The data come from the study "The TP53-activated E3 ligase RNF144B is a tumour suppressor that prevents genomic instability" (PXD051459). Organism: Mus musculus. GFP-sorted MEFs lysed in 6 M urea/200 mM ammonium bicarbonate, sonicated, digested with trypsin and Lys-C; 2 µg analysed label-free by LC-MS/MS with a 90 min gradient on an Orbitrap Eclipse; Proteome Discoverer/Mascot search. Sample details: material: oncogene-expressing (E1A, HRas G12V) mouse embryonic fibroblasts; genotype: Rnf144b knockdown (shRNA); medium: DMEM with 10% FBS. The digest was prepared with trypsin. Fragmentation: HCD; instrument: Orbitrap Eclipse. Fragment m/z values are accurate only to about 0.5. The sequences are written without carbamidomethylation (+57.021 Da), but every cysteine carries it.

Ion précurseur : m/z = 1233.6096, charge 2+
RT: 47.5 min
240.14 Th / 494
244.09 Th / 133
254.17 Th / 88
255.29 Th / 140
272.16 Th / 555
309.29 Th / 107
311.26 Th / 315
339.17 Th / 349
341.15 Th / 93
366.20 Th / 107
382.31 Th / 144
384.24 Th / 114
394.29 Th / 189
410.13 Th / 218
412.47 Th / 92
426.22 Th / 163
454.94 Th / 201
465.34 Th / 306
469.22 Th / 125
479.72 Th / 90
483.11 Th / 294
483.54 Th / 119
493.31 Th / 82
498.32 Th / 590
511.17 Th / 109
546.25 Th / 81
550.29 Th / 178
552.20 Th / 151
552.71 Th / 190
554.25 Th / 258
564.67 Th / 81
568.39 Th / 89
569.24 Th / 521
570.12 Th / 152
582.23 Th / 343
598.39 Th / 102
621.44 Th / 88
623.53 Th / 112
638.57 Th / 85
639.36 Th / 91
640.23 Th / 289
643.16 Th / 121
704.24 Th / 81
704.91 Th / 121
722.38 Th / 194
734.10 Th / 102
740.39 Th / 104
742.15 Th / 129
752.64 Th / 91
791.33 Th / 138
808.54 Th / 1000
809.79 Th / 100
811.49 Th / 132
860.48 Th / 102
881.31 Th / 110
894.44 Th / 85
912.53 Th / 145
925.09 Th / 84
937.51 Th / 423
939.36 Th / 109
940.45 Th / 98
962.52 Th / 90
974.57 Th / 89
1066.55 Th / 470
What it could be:
#1 TAAPAAVSAATTTSAQEEPAAAPEPR (prob. 99%)
Molecular formula: C103H168N30O40
Theoretical neutral mass: 2465.2034 Da
Cleavages seen: 14 of 25
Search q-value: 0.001
Protein match: Serine/arginine repetitive matrix protein 1 (Srrm1, Q52KI8)
Protein's organism: Mus musculus
Order taken from the database: T1-A3, S8-A9, T12-Q16, P19-A20, P23-E24, P25-R26
Peak labels: 272.16 is y2, 498.32 is y4, 569.24 is y5, 640.23 is y6, 808.54 is y8, 937.51 is y9, 1066.55 is y10, 244.09 is b3, 341.15 is b4, 483.11 is b6, 582.23 is b7, 740.39 is b9, 811.49 is b10, 912.53 is b11, 254.17 is y2-H2O, 394.29 is b5-H2O, 465.34 is b6-H2O, 722.38 is b9-H2O, 894.44 is b11-H2O, 554.25 is a7, 384.24 is a5 or y3-NH3, 570.12 is y5 iso1